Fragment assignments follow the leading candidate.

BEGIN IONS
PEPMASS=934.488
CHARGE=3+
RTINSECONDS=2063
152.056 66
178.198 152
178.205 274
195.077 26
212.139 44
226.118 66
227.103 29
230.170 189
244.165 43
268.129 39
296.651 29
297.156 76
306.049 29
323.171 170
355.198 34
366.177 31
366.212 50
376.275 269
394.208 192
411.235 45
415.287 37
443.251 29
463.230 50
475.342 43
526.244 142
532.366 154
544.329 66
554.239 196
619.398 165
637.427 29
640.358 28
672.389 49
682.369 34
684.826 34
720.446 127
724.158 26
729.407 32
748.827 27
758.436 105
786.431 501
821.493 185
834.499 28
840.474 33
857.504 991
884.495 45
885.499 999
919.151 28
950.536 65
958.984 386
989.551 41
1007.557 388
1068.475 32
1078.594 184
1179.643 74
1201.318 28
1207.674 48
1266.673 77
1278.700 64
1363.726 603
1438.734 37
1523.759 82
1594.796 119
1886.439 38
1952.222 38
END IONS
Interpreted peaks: y1 +K[TMT6plex] at 376.275 | y2 +V at 475.342 | y3 +G at 532.366 | y4 +S at 619.398 | y5 +T at 720.446 | y6 +T at 821.493 | y7 +E at 950.536 | y8 +G at 1007.557 | y9 +A at 1078.594 | y10 +T at 1179.643 | y11 +S at 1266.673 | y12 +P at 1363.726 | y12²⁺ at 682.369 | y13 +C[Carbamidomethyl] at 1523.759 | y14 +A at 1594.796 | y17²⁺ +PPQ at 958.984 | b2 +K[TMT6plex]G at 415.287 | b3 +E at 544.329 | b4 +Q at 672.389 | b5 +G at 729.407 | b6 +G at 786.431 | b7 +V at 885.499 | b7²⁺ at 443.251 | b10 +PPQ at 1207.674 | b11 +A at 1278.700 | b12 +C[Carbamidomethyl] at 1438.734 | y8-H2O at 989.551 | a6 at 758.436 | a7 at 857.504 | internal-PQ at 226.118 | internal-PQA at 297.156 | internal-PPQ at 323.171 | internal-PPQA at 394.208 | internal-PPQAC[Carbamidomethyl] at 554.239 | cleaved tag at 230.170
Leading candidate: K[TMT6plex]GEQGGVPPQAC[Carbamidomethyl]PSTAGETTSGVK[TMT6plex] [very strong]
PTMs: a TMT 6/10/11-plex tag on K1, carbamidomethylation on C12 and a TMT 6/10/11-plex tag on K24
Protein match: Translation initiation factor eIF2B subunit delta (Eif2b4, Q61749)
Residues: 119-142
Stretches of unproven order: K1-G2, P8-Q10

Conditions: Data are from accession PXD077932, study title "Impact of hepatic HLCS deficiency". The sample material stems from Mus musculus. Digestion enzyme: trypsin. Fragmentation: HCD; instrument: Orbitrap Fusion Lumos.